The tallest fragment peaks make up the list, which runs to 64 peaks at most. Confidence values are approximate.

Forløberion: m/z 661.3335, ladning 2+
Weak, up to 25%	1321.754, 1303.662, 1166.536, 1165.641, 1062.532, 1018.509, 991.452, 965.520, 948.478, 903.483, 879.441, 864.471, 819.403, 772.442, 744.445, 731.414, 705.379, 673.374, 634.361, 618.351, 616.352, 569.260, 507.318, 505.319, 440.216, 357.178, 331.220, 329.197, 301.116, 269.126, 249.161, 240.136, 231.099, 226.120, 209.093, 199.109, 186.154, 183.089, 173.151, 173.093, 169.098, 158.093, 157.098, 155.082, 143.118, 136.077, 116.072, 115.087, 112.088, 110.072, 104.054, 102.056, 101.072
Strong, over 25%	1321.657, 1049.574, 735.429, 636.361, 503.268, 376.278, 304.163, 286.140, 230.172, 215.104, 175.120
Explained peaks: 175.120 (y1), 304.163 (y2), 819.403 (y7), 991.452 (y9), 331.220 (b1), 503.268 (b3), 616.352 (b4), 673.374 (b5), 772.442 (b6), 903.483 (b7), 1018.509 (b8), 158.093 (y1-17), 744.445 (a6), 286.140 (internal-GDI), 102.056 (immonium E), 104.054 (immonium M), 112.088 (immonium R-17), 230.172 (whole tag)
First choice: (tmt)-TGDIGVMDER
Chance of being right: 99%
Theoretical neutral mass: 1320.6547 Da
Precursor error: -1.7 ppm
Backbone bonds with an ion: 8 of 9
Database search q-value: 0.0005
Protein: Long-chain-fatty-acid--CoA ligase (fadD3, Q0K6K9)
Protein's organism: Cupriavidus necator
Residues whose order the peaks leave open: G2-D3

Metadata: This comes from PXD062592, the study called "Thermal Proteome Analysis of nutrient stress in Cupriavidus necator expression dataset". Taxon: Cupriavidus necator H16. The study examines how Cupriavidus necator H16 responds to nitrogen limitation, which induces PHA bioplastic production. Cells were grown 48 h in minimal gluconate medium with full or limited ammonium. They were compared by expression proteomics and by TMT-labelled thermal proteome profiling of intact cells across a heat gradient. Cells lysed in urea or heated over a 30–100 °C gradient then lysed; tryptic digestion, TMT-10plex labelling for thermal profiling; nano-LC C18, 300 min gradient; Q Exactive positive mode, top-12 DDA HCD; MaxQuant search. Recorded for this sample: strain: H16; material: cells. Digestion: trypsin. Data acquired on Q Exactive. Processing: isotope clusters collapsed and converted to charge 1; other peaks left as measured.